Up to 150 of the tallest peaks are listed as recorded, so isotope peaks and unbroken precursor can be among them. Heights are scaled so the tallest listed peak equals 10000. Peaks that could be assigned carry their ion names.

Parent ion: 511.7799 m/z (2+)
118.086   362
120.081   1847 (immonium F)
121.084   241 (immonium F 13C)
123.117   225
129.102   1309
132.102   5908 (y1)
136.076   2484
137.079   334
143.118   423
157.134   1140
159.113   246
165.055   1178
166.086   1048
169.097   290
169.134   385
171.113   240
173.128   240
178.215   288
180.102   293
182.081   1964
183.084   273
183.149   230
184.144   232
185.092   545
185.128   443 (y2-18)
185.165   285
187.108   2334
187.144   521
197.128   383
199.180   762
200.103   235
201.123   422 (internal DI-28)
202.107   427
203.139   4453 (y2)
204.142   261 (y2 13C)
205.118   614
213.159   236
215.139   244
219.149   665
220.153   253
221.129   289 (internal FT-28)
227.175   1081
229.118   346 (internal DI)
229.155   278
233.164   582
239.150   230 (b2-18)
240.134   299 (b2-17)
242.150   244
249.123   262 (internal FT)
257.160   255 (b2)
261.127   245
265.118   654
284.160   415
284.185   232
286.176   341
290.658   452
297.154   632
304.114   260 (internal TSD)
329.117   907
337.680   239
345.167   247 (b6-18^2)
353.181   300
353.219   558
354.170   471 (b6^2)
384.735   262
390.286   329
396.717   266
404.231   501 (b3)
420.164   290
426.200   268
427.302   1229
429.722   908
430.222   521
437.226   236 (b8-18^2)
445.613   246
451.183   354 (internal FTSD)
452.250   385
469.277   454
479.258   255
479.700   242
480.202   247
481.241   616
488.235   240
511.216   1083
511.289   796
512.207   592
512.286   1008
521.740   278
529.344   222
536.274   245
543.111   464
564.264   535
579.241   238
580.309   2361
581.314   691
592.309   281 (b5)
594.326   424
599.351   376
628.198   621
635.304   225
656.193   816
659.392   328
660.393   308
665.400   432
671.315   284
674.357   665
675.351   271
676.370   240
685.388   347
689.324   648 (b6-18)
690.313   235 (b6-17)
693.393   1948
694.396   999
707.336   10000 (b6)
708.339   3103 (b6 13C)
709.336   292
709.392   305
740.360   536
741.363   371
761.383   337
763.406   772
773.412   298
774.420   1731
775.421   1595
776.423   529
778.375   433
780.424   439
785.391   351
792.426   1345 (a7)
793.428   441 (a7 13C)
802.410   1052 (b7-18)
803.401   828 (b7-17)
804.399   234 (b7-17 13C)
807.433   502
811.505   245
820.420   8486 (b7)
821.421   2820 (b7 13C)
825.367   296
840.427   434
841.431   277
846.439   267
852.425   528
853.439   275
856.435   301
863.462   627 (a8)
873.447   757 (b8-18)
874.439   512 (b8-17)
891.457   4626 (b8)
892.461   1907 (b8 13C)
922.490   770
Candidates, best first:
#1 KQFTSDIAL (0.99)
Chemical formula: C46H75N11O15
Monoisotopic mass: 1021.5444 Da
Matched intensity: 47%
Backbone bonds with an ion: 6 of 8
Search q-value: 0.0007
Source protein: Protein zyg-11 homolog B (ZYG11B, Q9C0D3)
Measured neutral mass: 1021.545 Da
Residues whose order the peaks leave open: K1-Q2, T4-S5
Probable second peptide in the scan: VPSPAQIM[+15.9949]Y (2+, m/z 511.25): y1 182.081, b2 197.128, b3 284.160, y2 329.117, b5 452.250, b6 580.309, b7 693.393, b8 840.427

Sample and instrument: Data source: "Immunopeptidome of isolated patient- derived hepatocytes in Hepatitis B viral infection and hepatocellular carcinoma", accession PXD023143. The biological source of the sample is Homo sapiens. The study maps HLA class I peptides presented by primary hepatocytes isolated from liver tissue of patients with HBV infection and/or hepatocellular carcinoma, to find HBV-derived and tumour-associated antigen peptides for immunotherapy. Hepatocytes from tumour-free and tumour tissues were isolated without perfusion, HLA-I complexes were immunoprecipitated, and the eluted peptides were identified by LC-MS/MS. Recorded for this sample: extract: HLA-I bound peptides (immunoprecipitation). Protease digestion: not performed. The instrument in this experiment was Orbitrap Fusion Lumos; ions were fragmented by HCD.